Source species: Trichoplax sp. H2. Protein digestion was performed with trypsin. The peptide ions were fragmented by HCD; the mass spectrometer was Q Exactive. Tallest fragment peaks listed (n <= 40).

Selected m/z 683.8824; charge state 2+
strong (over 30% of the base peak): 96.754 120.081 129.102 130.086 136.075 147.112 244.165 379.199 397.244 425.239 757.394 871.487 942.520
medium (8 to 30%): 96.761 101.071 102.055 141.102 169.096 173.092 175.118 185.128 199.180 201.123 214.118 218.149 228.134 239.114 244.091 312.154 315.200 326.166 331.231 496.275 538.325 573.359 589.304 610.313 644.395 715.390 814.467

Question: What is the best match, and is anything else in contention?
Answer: [Gln->pyro-Glu]-QSLLAGVDLTAAPK
Certainty: 0.99

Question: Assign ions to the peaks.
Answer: Imm-Q at 101.071 | y1-H2O at 129.102 | y1-NH3 at 130.086 | y1 at 147.112 | int(AGV) at 228.134 | y2 at 244.165 | b3 at 312.154 | y3 at 315.200 | a4 at 397.244 | b4 at 425.239 | b5 at 496.275 | y7 at 715.390 | y8 at 814.467 | y9 at 871.487 | y10 at 942.520
Likely also present: VPIDIVDGINDQQALELAK (3+), giving y2 at 218.149 | y3 at 331.231 | b5 at 538.325 | y5 at 573.359 | y6 at 644.395